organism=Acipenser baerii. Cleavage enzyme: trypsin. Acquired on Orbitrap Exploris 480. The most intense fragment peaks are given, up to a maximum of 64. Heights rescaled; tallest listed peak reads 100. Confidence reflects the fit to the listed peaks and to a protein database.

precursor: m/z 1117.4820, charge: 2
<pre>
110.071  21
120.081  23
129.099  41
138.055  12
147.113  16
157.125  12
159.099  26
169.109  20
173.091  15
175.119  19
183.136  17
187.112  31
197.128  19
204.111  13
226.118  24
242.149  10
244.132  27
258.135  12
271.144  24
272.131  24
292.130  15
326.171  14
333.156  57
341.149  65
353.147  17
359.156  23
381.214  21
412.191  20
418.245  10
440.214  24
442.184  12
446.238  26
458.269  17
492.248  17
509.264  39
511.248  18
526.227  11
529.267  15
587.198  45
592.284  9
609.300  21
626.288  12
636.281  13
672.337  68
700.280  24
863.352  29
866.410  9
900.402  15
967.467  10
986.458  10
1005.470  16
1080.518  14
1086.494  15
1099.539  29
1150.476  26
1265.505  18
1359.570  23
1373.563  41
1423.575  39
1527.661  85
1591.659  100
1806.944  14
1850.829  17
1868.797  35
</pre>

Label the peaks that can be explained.
147.113: y1, 587.198: y5, 700.280: y6, 863.352: y7, 1150.476: y9, 1265.505: y10, 1423.575: y12, 1591.659: y14, 359.156: b4, 529.267: b6, 900.402: y8-CH4SO, 1359.570: y12-CH4SO, 1527.661: y14-CH4SO, 341.149: b4-H2O, 440.214: b5-H2O, 511.248: b6-H2O, 626.288: b7-NH3, 244.132: a3, 226.118: internal PAG

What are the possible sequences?
DGVSVANPAGTDWTYLSM[+15.9949]C[+45.9877]GK, 0.99

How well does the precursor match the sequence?
m/z calculated: 1117.4818. Resulting error: +0.2 ppm.

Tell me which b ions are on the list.
b4 and b6.

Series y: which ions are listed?
y1, y5, y6, y7, y9, y10, y12 and y14.